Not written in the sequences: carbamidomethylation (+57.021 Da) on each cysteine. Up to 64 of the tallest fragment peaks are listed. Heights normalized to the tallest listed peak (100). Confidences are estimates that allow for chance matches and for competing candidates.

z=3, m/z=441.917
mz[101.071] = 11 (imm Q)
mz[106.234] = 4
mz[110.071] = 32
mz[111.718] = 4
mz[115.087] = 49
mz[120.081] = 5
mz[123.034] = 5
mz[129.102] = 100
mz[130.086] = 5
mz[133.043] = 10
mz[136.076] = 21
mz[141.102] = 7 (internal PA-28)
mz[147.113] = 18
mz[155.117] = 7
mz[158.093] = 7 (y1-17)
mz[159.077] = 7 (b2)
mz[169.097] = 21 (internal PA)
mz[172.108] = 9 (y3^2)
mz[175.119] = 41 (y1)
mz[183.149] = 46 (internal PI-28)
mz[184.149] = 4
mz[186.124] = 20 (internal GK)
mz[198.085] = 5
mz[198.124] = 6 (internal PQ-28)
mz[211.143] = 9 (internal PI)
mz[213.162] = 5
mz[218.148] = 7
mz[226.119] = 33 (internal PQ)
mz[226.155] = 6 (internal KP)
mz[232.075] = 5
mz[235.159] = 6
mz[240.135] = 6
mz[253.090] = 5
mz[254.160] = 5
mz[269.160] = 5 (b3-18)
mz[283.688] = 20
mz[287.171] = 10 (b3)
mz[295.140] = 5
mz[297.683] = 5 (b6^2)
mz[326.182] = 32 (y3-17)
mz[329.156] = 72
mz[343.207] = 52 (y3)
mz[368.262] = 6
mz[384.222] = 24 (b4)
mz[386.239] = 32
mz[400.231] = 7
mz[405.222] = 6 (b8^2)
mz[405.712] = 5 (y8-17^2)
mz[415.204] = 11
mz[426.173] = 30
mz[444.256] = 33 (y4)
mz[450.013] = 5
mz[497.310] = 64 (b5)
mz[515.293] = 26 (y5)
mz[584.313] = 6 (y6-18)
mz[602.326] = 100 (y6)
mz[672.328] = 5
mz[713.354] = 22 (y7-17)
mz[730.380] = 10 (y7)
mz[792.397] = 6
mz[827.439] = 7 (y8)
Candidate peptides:
  TGKPIPQSATPAR (near certain)
Modified residues: none
Elemental formula: C57H98N18O18
Monoisotopic mass: 1322.7306 Da
Backbone bonds with an ion: 10 of 12
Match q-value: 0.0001
Observed mass: 1322.729 Da

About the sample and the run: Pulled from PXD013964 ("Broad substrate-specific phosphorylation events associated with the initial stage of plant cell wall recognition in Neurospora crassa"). The biological material was derived from Neurospora crassa. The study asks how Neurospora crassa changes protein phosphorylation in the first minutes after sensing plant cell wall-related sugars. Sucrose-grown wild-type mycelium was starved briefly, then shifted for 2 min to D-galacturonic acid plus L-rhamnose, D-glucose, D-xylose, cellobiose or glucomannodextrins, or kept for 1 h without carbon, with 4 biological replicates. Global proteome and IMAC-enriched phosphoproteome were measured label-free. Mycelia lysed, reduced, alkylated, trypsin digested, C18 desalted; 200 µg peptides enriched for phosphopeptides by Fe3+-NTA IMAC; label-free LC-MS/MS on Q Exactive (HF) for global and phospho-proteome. Conditions of this sample: strain: FGSC 2489; genotype: wild type; medium: Vogel's salts, pre-grown on 2% sucrose; treatment: glucomannodextrins; dose: 2 mM; time: 2 minute. Proteins were subjected to digestion with trypsin.